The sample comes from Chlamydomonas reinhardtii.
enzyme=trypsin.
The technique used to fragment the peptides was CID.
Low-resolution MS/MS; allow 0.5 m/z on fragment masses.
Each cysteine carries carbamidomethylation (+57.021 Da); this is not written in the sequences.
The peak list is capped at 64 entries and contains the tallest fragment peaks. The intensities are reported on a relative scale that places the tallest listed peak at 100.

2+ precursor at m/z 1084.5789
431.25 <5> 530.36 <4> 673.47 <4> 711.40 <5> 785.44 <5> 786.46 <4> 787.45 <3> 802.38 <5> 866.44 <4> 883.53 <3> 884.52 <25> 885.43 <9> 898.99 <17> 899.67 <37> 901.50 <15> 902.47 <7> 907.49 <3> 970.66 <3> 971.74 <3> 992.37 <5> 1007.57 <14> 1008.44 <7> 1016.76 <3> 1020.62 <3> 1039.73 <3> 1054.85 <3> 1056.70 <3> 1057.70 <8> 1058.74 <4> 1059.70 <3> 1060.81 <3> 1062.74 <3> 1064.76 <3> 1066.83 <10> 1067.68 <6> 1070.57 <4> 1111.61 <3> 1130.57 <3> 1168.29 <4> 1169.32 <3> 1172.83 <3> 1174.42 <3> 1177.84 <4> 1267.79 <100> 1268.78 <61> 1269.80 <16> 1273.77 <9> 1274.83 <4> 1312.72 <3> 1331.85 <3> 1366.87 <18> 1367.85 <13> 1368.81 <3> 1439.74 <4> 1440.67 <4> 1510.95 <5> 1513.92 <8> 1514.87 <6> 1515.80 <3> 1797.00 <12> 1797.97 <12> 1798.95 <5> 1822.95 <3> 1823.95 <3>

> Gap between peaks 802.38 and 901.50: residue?
The two peaks differ by 99.12; this matches valine (V), residue mass 99.07.

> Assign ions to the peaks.
673.47: y7, 899.67: y9, 970.66: y10, 1057.70: y11, 1267.79: y13, 1366.87: y14, 1513.92: y15, 1797.00: y17, 898.99: y17^2, 802.38: b7, 901.50: b8, 1111.61: b10, 1822.95: b17, 1039.73: y11-18, 785.44: b7-17, 883.53: b8-18, 884.52: b8-17, 885.43: b8-17 M+1, 902.47: b8 M+1, 1058.74: y11 M+1, 1268.78: y13 M+1, 1367.85: y14 M+1, 1514.87: y15 M+1, 1797.97: y17 M+1, 1823.95: b17 M+1

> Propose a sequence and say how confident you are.
NAGEPWFVPISALLDVIGGGR
How sure: firm, 99%

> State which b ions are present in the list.
b7, b8, b10 and b17.

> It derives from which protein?
GYF domain-containing protein (CHLRE_09g396326v5, A0A2K3DEK7), residues 630 to 650.

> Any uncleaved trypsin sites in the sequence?
None present.